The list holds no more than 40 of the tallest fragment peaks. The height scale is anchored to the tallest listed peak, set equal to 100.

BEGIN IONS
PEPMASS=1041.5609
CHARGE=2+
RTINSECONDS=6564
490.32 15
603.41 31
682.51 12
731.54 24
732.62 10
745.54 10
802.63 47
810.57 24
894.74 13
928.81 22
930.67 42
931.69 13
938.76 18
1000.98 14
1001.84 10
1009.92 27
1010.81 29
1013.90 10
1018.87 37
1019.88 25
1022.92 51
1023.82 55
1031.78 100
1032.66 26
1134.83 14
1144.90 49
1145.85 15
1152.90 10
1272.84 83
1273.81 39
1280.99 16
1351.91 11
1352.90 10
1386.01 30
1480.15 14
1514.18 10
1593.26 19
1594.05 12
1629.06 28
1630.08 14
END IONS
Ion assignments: 490.32 = y3 +E[+57.0215]ER, 603.41 = y4 +L, 731.54 = y5 +Q, 802.63 = y6 +A, 930.67 = y7 +Q, 1031.78 = y8 +T, 1144.90 = y9 +L, 1272.84 = y10 +Q, 1386.01 = y11 +I, 1514.18 = y12 +Q, 1629.06 = y13 +D, 928.81 = y16(2+) +GAV, 810.57 = b8, 938.76 = b9 +Q, 1152.90 = b11 +LT, 1280.99 = b12 +Q, 1351.91 = b13 +A, 1480.15 = b14 +Q, 1593.26 = b15 +L, 1134.83 = b11-H2O, 732.62 = y5+i, 931.69 = y7+i, 1032.66 = y8+i, 1145.85 = y9+i, 1273.81 = y10+i, 1352.90 = b13+i, 1630.08 = y13+i
Putative peptide: IIGAVDQIQLTQAQLE[+57.0215]ER (prob. 35%); else IIGAVDQIQLTQAQLEE[+57.0215]R (prob. 35%)
The site of the modification is ambiguous.

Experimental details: Source organism: Homo sapiens. The sample: material: carotid atherosclerotic plaque tissue; clinical group: carotid atherosclerosis; method: SDS-PAGE in-gel tryptic digest, label-free LC-MS/MS; fraction: gel band 10. Proteins were proteolysed with trypsin. For these spectra the fragmentation method was CID. The fragment scans are low resolution (about ±0.5 m/z).